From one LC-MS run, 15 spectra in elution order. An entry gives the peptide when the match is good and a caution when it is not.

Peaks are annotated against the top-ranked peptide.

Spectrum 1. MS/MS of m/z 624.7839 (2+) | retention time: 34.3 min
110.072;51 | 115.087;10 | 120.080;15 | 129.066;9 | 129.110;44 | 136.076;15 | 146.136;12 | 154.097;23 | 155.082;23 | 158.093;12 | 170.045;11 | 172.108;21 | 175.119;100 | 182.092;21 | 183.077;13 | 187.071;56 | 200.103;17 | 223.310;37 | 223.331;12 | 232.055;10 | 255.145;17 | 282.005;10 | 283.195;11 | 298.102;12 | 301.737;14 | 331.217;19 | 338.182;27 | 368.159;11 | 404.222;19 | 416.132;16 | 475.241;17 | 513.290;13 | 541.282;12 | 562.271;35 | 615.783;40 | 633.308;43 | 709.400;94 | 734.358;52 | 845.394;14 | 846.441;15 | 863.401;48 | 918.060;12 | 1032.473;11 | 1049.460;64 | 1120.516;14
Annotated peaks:
  175.119 y(1)
  338.182 y(2)
  475.241 y(3)
  562.271 y(4)
  633.308 y(5)
  734.358 y(6)
  863.401 y(7)
  1049.460 y(9)
  200.103 b(2)
  158.093 y(1)-NH3
  845.394 y(7)-H2O
  182.092 b(2)-H2O
  183.077 b(2)-NH3
  368.159 b(4)-H2O
  172.108 a(2)
  615.783 parent-H2O^2
  129.066 AG internal
  187.071 GE internal
  110.072 imm. H
  136.076 imm. Y
Plausible peptides:
#1 QAGEETASHYR	confident
Theoretical neutral mass: 1247.5531 Da; Precursor error: +0.1 ppm; Share of listed intensity explained: 58%

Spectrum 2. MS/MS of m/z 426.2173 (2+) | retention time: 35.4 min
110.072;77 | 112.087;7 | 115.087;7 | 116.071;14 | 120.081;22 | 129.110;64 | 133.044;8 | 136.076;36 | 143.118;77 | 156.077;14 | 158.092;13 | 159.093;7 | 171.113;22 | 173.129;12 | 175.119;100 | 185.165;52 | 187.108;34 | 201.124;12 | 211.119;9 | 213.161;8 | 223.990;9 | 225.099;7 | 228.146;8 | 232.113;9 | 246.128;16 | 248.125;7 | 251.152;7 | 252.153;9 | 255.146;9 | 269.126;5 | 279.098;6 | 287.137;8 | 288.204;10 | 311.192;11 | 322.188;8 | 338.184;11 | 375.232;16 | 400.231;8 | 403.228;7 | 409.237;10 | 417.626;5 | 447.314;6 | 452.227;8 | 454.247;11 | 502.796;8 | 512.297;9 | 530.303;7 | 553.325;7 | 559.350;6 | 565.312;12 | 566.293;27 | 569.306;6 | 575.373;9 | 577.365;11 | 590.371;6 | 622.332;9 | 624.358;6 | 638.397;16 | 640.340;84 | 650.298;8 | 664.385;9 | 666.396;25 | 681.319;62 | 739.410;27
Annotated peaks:
  175.119 y(1)
  403.228 y(3)
  566.293 y(4)
  681.319 y(5)
  171.113 b(2)
  158.092 y(1)-NH3
  287.137 y(2)-NH3
  143.118 a(2)
  112.087 imm. R-NH3
  136.076 imm. Y
Plausible peptides:
#1 AVDYVER	probable
Theoretical neutral mass: 850.4185 Da; Precursor error: +1.8 ppm; Share of listed intensity explained: 31%

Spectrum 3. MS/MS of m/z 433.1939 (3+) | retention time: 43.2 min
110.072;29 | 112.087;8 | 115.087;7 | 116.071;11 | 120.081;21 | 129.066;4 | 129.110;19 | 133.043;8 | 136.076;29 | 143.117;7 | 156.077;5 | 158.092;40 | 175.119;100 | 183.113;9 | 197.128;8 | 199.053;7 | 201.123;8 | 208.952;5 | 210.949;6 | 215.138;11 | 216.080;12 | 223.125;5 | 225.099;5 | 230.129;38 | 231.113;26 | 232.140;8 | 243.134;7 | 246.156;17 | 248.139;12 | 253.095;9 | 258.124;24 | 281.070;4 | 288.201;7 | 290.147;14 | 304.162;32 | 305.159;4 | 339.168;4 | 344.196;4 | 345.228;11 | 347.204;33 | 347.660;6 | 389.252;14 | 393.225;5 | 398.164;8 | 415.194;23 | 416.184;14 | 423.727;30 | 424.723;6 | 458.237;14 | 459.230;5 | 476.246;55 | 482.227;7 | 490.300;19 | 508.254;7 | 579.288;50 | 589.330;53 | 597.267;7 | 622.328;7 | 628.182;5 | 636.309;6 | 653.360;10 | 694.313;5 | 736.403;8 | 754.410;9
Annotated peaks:
  175.119 y(1)
  288.201 y(2)
  389.252 y(3)
  490.300 y(4)
  653.360 y(5)
  754.410 y(6)
  158.092 y(1)-NH3
  736.403 y(6)-H2O
  133.043 a(1)
  110.072 imm. H
  112.087 imm. R-NH3
  136.076 imm. Y
Plausible peptides:
#1 C[+57.0215]MDHTYTTIR	confident
Theoretical neutral mass: 1296.5591 Da; Precursor error: +0.6 ppm; Share of listed intensity explained: 28%

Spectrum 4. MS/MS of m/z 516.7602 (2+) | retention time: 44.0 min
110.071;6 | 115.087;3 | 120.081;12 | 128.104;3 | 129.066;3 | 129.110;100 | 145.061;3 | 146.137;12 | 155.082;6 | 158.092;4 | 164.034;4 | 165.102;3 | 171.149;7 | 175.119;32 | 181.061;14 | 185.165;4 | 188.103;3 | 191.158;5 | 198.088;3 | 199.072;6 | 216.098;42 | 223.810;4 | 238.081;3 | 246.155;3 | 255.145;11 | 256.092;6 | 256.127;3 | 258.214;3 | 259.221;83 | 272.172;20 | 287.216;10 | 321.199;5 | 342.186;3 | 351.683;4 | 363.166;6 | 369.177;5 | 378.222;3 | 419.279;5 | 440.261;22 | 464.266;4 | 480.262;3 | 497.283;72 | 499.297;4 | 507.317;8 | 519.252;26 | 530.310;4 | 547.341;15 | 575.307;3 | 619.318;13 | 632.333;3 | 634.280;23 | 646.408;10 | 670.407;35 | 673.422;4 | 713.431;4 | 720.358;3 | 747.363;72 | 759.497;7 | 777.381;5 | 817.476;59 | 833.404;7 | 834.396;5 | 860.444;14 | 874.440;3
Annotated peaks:
  175.119 y(1)
  272.172 y(2)
  619.318 y(5)
  720.358 y(6)
  777.381 y(7)
  874.440 y(8)
  256.127 b(3)
  158.092 y(1)-NH3
  255.145 y(2)-NH3
  351.683 y(6)-H2O^2
Plausible peptides:
#1 GTPGTPSYPR	probable
Theoretical neutral mass: 1031.5036 Da; Precursor error: +2.2 ppm; Share of listed intensity explained: 11%

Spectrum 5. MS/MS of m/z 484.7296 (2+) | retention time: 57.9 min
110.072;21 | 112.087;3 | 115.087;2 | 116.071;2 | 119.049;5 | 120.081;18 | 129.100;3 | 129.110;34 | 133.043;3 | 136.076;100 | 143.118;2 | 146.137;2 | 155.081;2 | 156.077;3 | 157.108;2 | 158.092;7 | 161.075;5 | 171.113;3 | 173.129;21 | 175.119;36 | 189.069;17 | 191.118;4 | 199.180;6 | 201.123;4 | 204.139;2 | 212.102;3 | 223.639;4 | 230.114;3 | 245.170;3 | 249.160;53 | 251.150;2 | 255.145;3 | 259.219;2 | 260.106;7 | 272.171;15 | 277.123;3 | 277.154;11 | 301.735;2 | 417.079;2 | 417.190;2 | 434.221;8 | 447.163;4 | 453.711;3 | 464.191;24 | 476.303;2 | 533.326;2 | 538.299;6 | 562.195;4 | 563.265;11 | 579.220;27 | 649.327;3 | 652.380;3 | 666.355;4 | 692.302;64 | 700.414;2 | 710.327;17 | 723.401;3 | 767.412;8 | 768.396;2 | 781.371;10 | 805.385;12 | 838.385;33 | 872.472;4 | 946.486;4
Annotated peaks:
  175.119 y(1)
  464.191 y(3)
  579.220 y(4)
  692.302 y(5)
  805.385 y(6)
  277.154 b(2)
  157.108 y(1)-H2O
  158.092 y(1)-NH3
  447.163 y(3)-NH3
  562.195 y(4)-NH3
  249.160 a(2)
  112.087 imm. R-NH3
  133.043 imm. C(cam)
  136.076 imm. Y
Plausible peptides:
#1 YLIDC[+57.0215]ER	confident
Theoretical neutral mass: 967.4433 Da; Precursor error: +1.4 ppm; Share of listed intensity explained: 51%

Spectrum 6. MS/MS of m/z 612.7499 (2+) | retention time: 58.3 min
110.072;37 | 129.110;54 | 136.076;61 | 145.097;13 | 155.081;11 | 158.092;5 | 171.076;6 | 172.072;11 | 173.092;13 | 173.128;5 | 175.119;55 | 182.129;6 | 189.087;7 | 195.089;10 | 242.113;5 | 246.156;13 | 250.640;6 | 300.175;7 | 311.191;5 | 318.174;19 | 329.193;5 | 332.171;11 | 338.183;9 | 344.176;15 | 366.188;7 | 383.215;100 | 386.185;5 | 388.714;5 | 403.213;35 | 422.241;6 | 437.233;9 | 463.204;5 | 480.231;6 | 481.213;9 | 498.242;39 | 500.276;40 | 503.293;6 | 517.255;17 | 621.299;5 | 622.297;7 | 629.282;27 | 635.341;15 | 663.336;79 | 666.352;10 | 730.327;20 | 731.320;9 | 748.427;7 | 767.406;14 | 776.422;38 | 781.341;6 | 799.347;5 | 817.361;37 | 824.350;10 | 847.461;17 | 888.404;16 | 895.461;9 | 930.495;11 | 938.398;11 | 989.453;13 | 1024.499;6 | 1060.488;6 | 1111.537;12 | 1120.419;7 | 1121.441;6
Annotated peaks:
  175.119 y(1)
  403.213 y(3)
  517.255 y(4)
  824.350 y(6)
  938.398 y(7)
  172.072 b(2)
  158.092 y(1)-NH3
  386.185 y(3)-NH3
Plausible peptides:
#1 NGDNC[+57.0215]FNPMR	probable
Theoretical neutral mass: 1223.4812 Da; Precursor error: +3.3 ppm; Share of listed intensity explained: 14%

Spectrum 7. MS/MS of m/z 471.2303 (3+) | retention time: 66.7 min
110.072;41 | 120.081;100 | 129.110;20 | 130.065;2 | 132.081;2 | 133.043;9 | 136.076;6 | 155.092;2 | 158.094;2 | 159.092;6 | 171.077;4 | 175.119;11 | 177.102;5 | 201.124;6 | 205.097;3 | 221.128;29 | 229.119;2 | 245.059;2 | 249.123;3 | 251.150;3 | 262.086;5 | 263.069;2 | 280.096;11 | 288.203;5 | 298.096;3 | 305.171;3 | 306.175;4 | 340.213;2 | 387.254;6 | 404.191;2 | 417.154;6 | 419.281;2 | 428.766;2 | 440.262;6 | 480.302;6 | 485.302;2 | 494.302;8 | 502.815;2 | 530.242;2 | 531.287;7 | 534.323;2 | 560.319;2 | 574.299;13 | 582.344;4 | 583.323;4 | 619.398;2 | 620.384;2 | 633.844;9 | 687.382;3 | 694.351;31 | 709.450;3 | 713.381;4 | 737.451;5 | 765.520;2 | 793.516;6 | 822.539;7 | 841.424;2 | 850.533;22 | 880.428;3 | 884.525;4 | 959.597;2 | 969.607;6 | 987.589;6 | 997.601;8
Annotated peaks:
  175.119 y(1)
  404.191 y(3)
  574.299 y(5)
  687.382 y(6)
  158.094 y(1)-NH3
  110.072 imm. H
  159.092 imm. W
Plausible peptides:
#1 GHENTWIGLNDR	unlikely

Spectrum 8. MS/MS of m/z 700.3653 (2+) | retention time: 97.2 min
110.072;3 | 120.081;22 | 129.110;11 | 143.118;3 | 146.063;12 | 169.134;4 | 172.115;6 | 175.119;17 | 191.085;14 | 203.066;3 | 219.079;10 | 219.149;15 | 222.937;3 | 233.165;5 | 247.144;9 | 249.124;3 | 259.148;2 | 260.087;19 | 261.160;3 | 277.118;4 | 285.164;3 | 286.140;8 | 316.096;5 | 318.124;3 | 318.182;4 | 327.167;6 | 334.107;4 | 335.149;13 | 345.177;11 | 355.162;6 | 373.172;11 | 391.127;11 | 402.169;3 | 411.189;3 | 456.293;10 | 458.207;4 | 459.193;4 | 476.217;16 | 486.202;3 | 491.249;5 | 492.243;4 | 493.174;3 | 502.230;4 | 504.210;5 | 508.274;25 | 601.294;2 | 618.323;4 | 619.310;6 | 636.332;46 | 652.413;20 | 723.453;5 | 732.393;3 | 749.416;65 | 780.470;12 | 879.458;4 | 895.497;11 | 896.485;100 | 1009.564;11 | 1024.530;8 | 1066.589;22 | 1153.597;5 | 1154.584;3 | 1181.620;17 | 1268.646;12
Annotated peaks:
  175.119 y(1)
  456.293 y(4)
  652.413 y(6)
  723.453 y(7)
  780.470 y(8)
  895.497 y(9)
  1024.530 y(10)
  1153.597 y(11)
  247.144 b(2)
  219.149 a(2)
  120.081 imm. F
Plausible peptides:
#1 VFEEDGAPVPALR	confident
Theoretical neutral mass: 1398.7143 Da; Precursor error: +1.2 ppm; Share of listed intensity explained: 19%

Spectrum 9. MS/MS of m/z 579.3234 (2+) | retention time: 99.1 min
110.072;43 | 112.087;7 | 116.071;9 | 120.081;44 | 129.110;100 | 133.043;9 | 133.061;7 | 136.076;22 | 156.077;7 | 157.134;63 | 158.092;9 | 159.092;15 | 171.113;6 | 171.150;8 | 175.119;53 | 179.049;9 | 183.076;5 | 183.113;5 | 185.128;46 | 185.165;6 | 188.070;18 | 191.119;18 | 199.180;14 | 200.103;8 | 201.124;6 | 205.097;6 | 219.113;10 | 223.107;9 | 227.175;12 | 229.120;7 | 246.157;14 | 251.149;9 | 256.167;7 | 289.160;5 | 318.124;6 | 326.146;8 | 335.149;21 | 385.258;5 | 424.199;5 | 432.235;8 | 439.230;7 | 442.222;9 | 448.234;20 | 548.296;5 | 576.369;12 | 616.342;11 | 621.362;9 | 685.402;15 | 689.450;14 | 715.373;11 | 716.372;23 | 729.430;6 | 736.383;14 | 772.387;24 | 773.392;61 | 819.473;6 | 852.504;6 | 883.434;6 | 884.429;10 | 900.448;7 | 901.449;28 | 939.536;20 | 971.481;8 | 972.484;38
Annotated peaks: none made
Plausible peptides: unidentified

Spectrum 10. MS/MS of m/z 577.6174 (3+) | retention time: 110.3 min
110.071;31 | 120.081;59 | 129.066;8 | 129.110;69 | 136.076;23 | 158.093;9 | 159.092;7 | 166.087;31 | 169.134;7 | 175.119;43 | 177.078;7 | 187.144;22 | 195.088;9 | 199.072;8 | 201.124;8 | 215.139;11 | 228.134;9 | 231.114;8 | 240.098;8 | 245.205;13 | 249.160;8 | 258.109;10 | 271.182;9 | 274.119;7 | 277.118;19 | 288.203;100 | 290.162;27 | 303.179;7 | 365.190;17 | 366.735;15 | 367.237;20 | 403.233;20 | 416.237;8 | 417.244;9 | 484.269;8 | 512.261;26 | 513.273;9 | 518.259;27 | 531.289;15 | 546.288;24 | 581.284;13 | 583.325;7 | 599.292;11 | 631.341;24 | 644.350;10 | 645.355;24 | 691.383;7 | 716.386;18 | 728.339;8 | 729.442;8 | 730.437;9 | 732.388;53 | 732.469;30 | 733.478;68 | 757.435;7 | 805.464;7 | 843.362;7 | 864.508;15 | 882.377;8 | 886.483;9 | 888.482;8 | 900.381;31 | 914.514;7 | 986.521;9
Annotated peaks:
  175.119 y(1)
  288.203 y(2)
  403.233 y(3)
  518.259 y(4)
  631.341 y(5)
  732.388 y(6)
  416.237 y(7)^2
  888.482 y(8)
  195.088 b(2)
  365.190 b(4)
  512.261 b(5)
  599.292 b(6)
  728.339 b(7)
  843.362 b(8)
  900.381 b(9)
  158.093 y(1)-NH3
  271.182 y(2)-NH3
  177.078 b(2)-H2O
  581.284 b(6)-H2O
  882.377 b(9)-H2O
  484.269 a(5)
  187.144 TL-CO internal
  201.124 VT internal
  215.139 TL internal
  228.134 GGL internal
  110.071 imm. H
  120.081 imm. F
Plausible peptides:
#1 HGGLFSEDGVTLDDIR	confident
Theoretical neutral mass: 1729.8271 Da; Precursor error: +1.9 ppm; Share of listed intensity explained: 50%

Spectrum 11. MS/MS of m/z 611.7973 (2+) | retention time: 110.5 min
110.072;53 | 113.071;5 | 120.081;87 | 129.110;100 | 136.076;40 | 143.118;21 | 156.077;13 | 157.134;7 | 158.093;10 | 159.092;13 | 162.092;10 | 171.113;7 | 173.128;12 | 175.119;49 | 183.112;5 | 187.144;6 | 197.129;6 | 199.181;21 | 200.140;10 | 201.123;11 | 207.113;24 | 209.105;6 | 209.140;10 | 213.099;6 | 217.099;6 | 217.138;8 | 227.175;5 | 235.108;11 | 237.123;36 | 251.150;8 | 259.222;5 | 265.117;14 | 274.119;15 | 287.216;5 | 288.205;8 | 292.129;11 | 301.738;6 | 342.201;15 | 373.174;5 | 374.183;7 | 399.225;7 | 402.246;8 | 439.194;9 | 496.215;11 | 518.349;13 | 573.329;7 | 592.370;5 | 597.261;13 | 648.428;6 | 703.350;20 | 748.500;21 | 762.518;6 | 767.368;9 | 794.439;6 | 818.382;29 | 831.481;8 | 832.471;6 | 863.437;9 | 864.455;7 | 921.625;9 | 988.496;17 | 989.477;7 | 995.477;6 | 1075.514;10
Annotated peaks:
  175.119 y(1)
  288.205 y(2)
  402.246 y(3)
  703.350 y(5)
  818.382 y(6)
  988.496 y(8)
  1075.514 y(9)
  235.108 b(2)
  292.129 b(3)
  158.093 y(1)-NH3
  217.099 b(2)-H2O
  274.119 b(3)-H2O
  207.113 a(2)
  373.174 SGID internal
  120.081 imm. F
  159.092 imm. W
Plausible peptides:
#1 FSGIDWDNIR	confident
Theoretical neutral mass: 1221.5778 Da; Precursor error: +1.8 ppm; Share of listed intensity explained: 34%

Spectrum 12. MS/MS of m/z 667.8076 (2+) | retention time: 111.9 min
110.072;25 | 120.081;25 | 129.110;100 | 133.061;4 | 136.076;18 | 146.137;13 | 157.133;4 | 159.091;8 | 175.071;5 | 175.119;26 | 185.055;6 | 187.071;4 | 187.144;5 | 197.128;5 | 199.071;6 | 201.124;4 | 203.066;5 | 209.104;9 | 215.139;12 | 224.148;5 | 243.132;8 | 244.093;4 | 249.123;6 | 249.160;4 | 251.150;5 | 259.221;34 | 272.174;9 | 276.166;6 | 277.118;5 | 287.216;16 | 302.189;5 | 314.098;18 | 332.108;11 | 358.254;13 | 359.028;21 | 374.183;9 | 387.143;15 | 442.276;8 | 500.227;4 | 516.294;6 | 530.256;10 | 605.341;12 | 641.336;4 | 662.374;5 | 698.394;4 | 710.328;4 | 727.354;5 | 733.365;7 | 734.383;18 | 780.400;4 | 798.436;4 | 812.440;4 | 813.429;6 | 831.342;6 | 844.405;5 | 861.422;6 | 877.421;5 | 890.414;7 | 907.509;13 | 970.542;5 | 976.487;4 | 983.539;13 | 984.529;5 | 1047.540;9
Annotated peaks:
  387.143 y(3)
  500.227 y(4)
  727.354 y(6)
  890.414 y(7)
  203.066 b(2)
  332.108 b(3)
  710.328 y(6)-NH3
  185.055 b(2)-H2O
  314.098 b(3)-H2O
  175.071 a(2)
  110.072 imm. H
  136.076 imm. Y
Plausible peptides:
#1 DSELYQVLHAC[+57.0215]	probable
Theoretical neutral mass: 1333.5973 Da; Precursor error: +2.5 ppm; Share of listed intensity explained: 19%

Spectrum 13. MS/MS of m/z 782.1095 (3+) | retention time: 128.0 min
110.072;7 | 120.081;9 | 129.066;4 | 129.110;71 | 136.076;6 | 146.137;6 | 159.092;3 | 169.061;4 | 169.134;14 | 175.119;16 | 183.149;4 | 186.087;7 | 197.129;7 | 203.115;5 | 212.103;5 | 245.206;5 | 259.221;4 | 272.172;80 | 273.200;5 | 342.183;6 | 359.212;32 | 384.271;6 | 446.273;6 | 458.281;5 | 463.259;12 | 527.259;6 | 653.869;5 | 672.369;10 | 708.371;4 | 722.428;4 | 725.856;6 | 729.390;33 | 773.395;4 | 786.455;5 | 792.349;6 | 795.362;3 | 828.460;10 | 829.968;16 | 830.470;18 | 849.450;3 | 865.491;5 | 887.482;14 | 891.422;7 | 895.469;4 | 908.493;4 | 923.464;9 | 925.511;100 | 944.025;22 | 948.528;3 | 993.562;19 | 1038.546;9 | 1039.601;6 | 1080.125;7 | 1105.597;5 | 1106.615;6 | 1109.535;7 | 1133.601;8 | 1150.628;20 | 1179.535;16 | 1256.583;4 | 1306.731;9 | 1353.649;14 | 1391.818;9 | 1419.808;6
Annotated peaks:
  175.119 y(1)
  120.081 imm. F
Plausible peptides:
#1 FAALEKPTTLELKERQIAER picked at isotope +1	unlikely

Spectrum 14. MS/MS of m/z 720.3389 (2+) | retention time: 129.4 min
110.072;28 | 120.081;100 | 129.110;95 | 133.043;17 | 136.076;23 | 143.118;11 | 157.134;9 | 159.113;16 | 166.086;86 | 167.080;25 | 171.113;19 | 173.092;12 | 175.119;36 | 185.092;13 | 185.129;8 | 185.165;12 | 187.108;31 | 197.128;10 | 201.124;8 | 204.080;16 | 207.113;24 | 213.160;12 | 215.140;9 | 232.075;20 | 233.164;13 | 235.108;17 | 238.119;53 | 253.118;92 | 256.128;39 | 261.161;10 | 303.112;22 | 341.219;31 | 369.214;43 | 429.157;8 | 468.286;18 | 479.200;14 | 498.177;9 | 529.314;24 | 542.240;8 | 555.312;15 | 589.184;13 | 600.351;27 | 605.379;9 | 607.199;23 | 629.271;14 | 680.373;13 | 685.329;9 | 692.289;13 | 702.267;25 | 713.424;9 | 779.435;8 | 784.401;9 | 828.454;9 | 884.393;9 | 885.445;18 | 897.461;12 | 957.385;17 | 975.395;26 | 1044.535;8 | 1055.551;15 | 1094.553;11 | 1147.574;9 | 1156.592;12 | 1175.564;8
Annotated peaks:
  166.086 y(1)
  253.118 y(2)
  232.075 b(2)
  303.112 b(3)
  607.199 b(6)
  975.395 b(10)
  235.108 y(2)-H2O
  429.157 b(5)-H2O
  589.184 b(6)-H2O
  702.267 b(7)-H2O
  957.385 b(10)-H2O
  133.043 a(1)
  204.080 a(2)
  238.119 PSA-H2O internal
  256.128 PSA internal
  369.214 IPSA internal
  555.312 PSAIVS internal
  120.081 imm. F
Plausible peptides:
#1 C[+57.0215]AAGSC[+57.0215]IPSAIVSF	probable
Theoretical neutral mass: 1438.6585 Da; Precursor error: +3.3 ppm; Share of listed intensity explained: 46%

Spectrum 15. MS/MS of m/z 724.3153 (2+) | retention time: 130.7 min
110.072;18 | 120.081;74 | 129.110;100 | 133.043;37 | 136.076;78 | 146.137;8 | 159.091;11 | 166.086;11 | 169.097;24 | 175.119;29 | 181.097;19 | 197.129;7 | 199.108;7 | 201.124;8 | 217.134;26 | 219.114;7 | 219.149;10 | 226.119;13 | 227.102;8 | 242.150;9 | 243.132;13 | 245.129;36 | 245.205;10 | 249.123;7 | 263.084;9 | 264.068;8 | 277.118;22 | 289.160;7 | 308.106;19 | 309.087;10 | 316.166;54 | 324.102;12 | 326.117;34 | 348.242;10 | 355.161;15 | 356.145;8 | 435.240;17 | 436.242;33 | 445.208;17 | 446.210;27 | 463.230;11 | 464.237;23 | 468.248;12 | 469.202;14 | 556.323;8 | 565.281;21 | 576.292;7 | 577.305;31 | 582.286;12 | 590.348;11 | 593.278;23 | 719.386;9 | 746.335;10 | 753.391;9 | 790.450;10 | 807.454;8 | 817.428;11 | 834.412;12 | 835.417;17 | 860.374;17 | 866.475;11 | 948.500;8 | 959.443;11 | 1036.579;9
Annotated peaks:
  166.086 y(1)
  326.117 y(2)
  469.202 b(4)
  582.286 b(5)
  860.374 b(7)
  959.443 b(8)
  308.106 y(2)-H2O
  355.161 PQE internal
  746.335 PQELYD internal
  120.081 imm. F
  133.043 imm. C(cam)
  136.076 imm. Y
Plausible peptides:
#1 NPQELYDVYC[+57.0215]F	probable
Theoretical neutral mass: 1446.6126 Da; Precursor error: +2.4 ppm; Share of listed intensity explained: 28%

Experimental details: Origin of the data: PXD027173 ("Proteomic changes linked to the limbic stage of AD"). The origin of the sample is Homo sapiens. Postmortem brain regions affected in the limbic stage of Alzheimer's disease (Braak III-IV) were compared with control brains by global proteomics, acetylation stoichiometry and phosphoproteomics. The regions are total hippocampus, CA1, entorhinal cortex and perirhinal cortex. Only 7 runs are deposited here, all from Alzheimer's disease tissue, mostly phosphoproteome runs. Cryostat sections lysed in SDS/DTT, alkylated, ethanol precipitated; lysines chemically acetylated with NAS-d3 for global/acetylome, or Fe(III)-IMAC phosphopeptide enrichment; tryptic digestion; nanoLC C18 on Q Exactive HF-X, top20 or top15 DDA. Experimental condition: material: brain tissue, entorhinal cortex; clinical group: Alzheimer's disease (Braak stage III-IV); extract: NAS-d3 chemical acetylation, unenriched peptides (global proteome and acetylome). Proteolytic enzyme: trypsin. The method of fragmentation was HCD.